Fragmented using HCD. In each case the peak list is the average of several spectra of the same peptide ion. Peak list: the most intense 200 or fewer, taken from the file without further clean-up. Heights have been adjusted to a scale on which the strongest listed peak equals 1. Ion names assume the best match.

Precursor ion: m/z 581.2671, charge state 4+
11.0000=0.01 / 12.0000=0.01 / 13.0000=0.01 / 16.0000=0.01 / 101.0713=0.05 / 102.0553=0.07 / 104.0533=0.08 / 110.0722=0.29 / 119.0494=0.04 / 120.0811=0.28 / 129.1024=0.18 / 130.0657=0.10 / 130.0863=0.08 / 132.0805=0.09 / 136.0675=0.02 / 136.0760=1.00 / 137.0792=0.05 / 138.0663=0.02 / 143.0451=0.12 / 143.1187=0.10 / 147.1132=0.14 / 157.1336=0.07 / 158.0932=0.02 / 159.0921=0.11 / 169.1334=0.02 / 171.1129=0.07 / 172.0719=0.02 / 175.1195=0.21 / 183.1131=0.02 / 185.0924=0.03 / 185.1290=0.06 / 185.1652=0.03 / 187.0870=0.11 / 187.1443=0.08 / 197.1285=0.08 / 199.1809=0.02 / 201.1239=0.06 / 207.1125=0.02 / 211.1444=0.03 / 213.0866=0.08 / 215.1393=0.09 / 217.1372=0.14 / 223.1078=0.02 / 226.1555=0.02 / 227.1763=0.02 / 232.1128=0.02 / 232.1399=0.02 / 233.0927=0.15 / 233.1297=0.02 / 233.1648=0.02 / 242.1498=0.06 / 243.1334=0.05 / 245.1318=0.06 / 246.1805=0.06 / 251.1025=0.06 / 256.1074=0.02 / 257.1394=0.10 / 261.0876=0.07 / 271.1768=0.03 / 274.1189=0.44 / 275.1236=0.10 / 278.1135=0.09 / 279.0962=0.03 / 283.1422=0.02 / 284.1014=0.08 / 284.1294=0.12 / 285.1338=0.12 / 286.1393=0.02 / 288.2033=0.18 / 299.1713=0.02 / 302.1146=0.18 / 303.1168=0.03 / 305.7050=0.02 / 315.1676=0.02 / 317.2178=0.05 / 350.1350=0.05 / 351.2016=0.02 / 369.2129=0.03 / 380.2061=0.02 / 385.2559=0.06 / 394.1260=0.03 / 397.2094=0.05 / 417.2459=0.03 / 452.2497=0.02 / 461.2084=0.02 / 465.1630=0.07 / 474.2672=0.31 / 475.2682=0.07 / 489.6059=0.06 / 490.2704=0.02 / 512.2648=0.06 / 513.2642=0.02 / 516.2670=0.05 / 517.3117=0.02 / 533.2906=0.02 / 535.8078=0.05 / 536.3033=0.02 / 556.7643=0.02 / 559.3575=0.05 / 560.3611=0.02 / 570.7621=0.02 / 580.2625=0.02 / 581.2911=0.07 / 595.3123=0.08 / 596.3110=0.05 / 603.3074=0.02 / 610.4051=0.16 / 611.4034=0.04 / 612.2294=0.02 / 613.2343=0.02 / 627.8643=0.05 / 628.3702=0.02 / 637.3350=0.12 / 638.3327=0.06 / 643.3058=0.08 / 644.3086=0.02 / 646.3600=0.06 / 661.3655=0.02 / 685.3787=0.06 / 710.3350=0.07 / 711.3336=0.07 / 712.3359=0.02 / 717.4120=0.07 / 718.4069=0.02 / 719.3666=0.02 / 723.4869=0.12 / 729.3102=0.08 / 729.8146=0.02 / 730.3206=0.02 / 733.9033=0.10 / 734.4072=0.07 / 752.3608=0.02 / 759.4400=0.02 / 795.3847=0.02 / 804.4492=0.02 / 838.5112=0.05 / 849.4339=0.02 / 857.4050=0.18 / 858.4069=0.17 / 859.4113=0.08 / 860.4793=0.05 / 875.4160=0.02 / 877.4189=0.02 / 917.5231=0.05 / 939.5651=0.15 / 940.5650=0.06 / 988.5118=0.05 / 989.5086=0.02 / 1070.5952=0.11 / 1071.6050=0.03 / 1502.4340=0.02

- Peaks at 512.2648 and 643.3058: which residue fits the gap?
  That is a gap of 131.0410, so it matches methionine (M) (residue mass 131.0405).

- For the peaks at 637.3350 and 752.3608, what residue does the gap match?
  A residue mass of 115.0269, that of aspartate (D), matches the observed gap of 115.0258.

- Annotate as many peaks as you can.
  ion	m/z
immonium E	102.0553
immonium M	104.0533
immonium H	110.0722
immonium F	120.0811
immonium Y	136.0760
immonium Y+i	137.0792
y1-17	158.0932
y1	175.1195
a2	257.1394
y2-17	271.1768
y2	288.2033
internal YGE	350.1350
b3-18	380.2061
y3	417.2459
internal DYGE	465.1630
y4	474.2672
y4+i	475.2682
b4	512.2648
b4+i	513.2642
b9^2	570.7621
y5	637.3350
y5+i	638.3327
b5	643.3058
b5+i	644.3086
b12^2	729.3102
b12^2+i	729.8146
b12^2+2i	730.3206
y6	752.3608

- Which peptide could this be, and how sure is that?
  1. HFLNMVC[+57.0215]THMADLDYGELR	99%

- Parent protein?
  Probable ATP-binding protein YbiT (ybiT, P0A9U3), residues 213 to 231.

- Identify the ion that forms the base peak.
  For m/z 136.0760, the assignment is immonium Y: the immonium ion of tyrosine.

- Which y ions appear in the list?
  y1, y2, y3, y4, y5 and y6.

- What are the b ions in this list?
  b4, b5, b9 and b12.